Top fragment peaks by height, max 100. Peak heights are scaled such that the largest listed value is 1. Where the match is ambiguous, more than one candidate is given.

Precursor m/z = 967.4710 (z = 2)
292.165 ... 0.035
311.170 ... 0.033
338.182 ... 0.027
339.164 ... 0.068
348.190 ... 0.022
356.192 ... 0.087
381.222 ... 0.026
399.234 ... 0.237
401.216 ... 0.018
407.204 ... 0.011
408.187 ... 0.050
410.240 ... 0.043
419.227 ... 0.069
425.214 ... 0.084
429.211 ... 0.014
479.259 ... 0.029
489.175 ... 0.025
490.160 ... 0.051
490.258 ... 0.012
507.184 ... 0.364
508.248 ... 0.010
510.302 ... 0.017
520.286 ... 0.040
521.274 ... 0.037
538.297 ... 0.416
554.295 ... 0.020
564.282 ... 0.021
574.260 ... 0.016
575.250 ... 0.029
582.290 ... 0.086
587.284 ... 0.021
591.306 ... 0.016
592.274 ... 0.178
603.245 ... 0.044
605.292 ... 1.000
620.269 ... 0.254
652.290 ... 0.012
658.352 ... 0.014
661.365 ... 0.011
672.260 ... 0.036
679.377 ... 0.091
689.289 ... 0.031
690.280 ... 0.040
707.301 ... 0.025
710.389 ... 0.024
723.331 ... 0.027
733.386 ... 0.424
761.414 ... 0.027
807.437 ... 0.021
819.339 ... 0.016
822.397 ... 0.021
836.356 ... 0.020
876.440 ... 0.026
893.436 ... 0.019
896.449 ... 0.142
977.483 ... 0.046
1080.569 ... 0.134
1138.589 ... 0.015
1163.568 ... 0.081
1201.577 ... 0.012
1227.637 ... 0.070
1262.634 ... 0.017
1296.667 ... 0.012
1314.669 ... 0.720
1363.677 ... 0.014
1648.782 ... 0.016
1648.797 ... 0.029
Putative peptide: QVQC(triox)ISFIAYKPPSFTG (highly likely)
Mods: trioxidation on C4 | Elemental formula: C88H132N20O27S | Share of listed intensity explained: 69% | Cleavages seen: 8 of 16 | Source protein: Ribulose bisphosphate carboxylase small subunit 1A, chloroplastic (RBCS-1A, P10795) | Position in protein: 164-180 | Precursor neutral mass: 1932.927 Da | Order not shown by the fragments: Q1-Q3, I8-A9, P12-G17
Matched peaks: internal YK 292.165; b3-18 338.182; b3-17 339.164; internal ISF 348.190; b3 356.192; internal KPPS 410.240; internal SFIA 419.227; internal PPSF 429.211; b4-18 489.175; b4-17 490.160; b4 507.184; y6-18 587.284; a5 592.274; b5-17 603.245; y6 605.292; b5 620.269; b6-18 689.289; b6-17 690.280; b6 707.301; y7 733.386; b7-18 836.356; y8 896.449; y10 1080.569; y11 1227.637; y12-18 1296.667; y12 1314.669

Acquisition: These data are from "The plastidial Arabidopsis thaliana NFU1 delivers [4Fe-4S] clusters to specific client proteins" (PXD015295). Material from Arabidopsis thaliana was analysed. Sample conditions: material: seedlings; time: 14 days; extract: anti-GFP co-immunoprecipitate. The protease here was trypsin. These spectra were measured on Q Exactive. Note that fragments of known charge are reported as if singly charged.